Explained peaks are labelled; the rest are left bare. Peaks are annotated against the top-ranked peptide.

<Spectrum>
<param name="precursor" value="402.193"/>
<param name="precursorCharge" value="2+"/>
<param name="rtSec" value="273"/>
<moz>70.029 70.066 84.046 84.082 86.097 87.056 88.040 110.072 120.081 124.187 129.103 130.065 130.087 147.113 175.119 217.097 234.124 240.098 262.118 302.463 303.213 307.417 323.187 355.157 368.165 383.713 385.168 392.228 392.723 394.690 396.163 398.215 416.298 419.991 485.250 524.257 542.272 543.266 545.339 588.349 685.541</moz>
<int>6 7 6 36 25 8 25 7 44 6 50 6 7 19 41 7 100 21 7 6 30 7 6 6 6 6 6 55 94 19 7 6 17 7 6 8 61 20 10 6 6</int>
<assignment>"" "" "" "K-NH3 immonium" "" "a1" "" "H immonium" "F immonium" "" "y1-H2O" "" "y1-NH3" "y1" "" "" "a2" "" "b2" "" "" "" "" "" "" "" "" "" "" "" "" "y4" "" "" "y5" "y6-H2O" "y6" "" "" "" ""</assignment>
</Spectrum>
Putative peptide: NFGSGGHK (prob. 98%)
Chemical formula: C34H50N12O11
Intensity explained: 44%
Bonds covered: 4 of 7
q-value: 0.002
Species: Nasonia vitripennis
Neutral mass: 802.371 Da
Order not shown by the fragments: N1-F2, G5-H7

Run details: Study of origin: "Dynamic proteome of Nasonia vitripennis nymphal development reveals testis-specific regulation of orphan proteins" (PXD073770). In terms of species, the sample is from Nasonia vitripennis. Proteins were cut into peptides with trypsin. The data come from Q Exactive HF.